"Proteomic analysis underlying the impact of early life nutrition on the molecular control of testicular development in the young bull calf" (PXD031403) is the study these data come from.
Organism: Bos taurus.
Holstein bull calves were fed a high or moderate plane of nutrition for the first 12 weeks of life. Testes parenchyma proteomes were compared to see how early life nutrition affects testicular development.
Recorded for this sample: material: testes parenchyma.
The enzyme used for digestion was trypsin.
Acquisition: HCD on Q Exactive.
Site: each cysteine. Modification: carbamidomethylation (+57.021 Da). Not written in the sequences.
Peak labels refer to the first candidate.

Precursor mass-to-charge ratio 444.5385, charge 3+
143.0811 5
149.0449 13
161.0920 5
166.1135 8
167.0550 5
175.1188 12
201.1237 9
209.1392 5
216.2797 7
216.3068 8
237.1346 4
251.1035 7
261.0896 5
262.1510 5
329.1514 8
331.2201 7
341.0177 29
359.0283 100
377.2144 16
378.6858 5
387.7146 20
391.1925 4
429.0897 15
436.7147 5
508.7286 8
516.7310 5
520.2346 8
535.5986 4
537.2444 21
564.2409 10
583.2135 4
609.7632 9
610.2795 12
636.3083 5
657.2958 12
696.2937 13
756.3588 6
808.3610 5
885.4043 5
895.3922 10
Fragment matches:
y4 537.2444
y3 377.2144
b7 696.2937
y1 175.1188
y8 895.3922
a2 201.1237
y11(2+) 609.7632
y7 808.3610
y9(2+) 516.7310
y5 636.3083
Rank 1: IDAHSGDVCTTR
ID confidence: firm
Also possible: none close
Modified residues: only the fixed ones
Theoretical neutral mass: 1330.5936 Da
Error: +0.1 ppm
Intensity explained: 24%
Bond coverage: 8 of 11
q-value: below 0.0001
Species: Bos taurus
Residues the ladder does not order: D2-A3, G6-D7
Probably co-isolated: STEMEVHEESR, charge 3, m/z 445.19; its peaks: y2 262.1510, y3 391.1925, y4 520.2346, y5 657.2958, y6 756.3588, y7 885.4043